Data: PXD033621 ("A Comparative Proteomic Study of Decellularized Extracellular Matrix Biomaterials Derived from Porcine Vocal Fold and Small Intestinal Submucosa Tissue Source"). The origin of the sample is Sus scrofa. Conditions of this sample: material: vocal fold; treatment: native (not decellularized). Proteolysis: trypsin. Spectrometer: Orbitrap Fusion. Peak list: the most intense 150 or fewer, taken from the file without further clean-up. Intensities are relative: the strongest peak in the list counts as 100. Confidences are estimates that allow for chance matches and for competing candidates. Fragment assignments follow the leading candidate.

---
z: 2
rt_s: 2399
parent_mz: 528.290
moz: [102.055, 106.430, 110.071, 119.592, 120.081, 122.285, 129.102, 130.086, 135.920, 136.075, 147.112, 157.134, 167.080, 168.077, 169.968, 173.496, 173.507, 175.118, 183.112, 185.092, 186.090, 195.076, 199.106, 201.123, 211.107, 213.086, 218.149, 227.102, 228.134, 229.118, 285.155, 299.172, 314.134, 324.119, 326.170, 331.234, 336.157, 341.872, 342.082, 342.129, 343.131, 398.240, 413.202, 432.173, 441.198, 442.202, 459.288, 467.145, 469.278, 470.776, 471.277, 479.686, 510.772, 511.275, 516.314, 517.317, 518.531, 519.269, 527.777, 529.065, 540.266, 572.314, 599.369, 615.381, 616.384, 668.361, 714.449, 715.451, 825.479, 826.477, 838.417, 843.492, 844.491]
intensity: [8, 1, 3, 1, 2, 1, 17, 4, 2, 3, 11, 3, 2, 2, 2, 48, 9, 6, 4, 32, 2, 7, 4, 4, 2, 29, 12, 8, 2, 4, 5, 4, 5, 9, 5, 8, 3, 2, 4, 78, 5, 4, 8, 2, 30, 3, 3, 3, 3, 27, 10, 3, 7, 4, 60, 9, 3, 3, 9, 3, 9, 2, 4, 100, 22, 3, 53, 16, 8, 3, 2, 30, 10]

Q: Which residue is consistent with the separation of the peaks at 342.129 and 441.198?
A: The distance between the peaks is 99.069, which fits the residue mass of valine (V), 99.068.

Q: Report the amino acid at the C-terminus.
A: That is lysine (K).

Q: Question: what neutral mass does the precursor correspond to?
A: Take the m/z, subtract 1.00728, multiply what remains by 2, and you get 1054.565 Da.

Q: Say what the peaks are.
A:
102.055,immonium E
129.102,y1-H2O
130.086,y1-NH3
147.112,y1
185.092,a2
195.076,b2-H2O
199.106,int(PE-CO)
201.123,y2-NH3
211.107,int(EV-H2O)
213.086,b2
218.149,y2
227.102,int(PE)
229.118,int(EV)
285.155,int(VGQ)
299.172,int(GQL)
314.134,a3
324.119,b3-H2O
326.170,int(PEV)
331.234,y3
342.129,b3
343.131,b3 iso1
398.240,int(VGQL)
413.202,a4
441.198,b4
442.202,b4 iso1
459.288,y4
470.776,y9++
471.277,y9++ iso1
516.314,y5
517.317,y5 iso1
540.266,b5
615.381,y6
616.384,y6 iso1
714.449,y7
715.451,y7 iso1
825.479,y8-H2O
826.477,y8-H2O iso1
843.492,y8
844.491,y8 iso1

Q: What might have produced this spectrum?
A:
1) DPEVVGQLAK [99%]

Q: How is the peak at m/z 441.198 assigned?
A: m/z 441.198: b4, the first 4 residues (DPEV), charge 1+.

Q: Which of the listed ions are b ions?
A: b2, b3, b4 and b5.